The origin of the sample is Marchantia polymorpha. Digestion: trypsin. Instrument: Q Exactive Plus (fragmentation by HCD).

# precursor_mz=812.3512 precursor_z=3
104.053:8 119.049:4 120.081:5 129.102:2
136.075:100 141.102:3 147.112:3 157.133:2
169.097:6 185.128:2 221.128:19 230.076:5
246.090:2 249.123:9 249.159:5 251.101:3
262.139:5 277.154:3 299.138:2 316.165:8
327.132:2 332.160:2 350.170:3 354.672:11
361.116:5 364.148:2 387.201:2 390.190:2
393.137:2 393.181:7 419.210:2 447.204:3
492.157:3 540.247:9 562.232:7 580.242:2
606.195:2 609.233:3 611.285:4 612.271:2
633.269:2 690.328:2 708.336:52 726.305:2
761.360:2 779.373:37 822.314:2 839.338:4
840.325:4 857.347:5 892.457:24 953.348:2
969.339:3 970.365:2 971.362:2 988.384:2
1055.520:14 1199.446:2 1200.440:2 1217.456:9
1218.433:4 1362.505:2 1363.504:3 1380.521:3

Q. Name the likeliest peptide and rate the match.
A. TFTFDNMMNDYYIAPAFMDK (very high, 99%)

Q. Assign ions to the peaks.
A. M immonium at 104.053; F immonium at 120.081; y1-H2O at 129.102; Y immonium at 136.075; int. AP-CO at 141.102; y1 at 147.112; int. IA-CO at 157.133; int. AP at 169.097; int. IA at 185.128; a2 at 221.128; int. DN at 230.076; int. NM at 246.090; b2 at 249.123; int. YI-CO at 249.159; y2 at 262.139; int. YI at 277.154; int. YY-CO at 299.138; int. PAF at 316.165; int. YY at 327.132; b3-H2O at 332.160; b3 at 350.170; y6++ at 354.672; int. DNM at 361.116; int. TFD at 364.148; int. APAF at 387.201; y7++ at 390.190; int. NDY at 393.137; y3 at 393.181; int. PAFM at 447.204; int. DNMM at 492.157; y4 at 540.247; int. PAFMD at 562.232; y5 at 611.285; b5 at 612.271; y6-H2O at 690.328; y6 at 708.336; b6 at 726.305; y7-H2O at 761.360; y7 at 779.373; b7-H2O at 839.338; b7-NH3 at 840.325; b7 at 857.347; y8 at 892.457; b8-NH3 at 971.362; b8 at 988.384; y9 at 1055.520; b10-H2O at 1199.446; b10-NH3 at 1200.440; b10 at 1217.456; b11-H2O at 1362.505; b11-NH3 at 1363.504; b11 at 1380.521

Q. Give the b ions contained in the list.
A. b2, b3, b5, b6, b7, b8, b10 and b11.

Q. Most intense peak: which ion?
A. m/z 136.075 is identified as Y immonium, representing the immonium ion of tyrosine.